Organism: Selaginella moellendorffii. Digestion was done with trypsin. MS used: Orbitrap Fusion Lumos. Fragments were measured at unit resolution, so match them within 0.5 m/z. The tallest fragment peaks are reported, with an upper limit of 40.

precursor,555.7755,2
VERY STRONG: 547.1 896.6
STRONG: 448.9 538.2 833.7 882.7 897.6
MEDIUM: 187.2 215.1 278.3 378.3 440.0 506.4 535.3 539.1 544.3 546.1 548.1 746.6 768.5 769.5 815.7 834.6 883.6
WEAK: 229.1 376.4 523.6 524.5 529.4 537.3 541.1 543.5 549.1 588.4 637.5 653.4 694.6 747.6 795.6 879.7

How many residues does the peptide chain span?
Peptide length = 10 residues.

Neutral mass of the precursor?
1109.536 Da, where the mass equals 2 times (m/z − 1.00728).

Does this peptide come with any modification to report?
No modification to report.

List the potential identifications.
TIQDFQSSGK, 99%

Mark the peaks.
215.1 (b2+), 378.3 (y4+), 440.0 (y8-H2O++), 448.9 (y8++), 506.4 (y5+), 547.1 (prec-H2O++), 588.4 (b5-NH3+), 653.4 (y6+), 768.5 (y7+), 769.5 (y7+ M+1), 896.6 (y8+), 897.6 (y8+ M+1)

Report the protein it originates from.
Chalcone synthase (SELMODRAFT_271225, D8S128), residues 2 to 11; it is shared, with other genes numbering 1.

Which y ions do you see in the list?
y4, y5, y6, y7 and y8.

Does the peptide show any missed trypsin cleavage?
There are none.

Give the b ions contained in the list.
b2.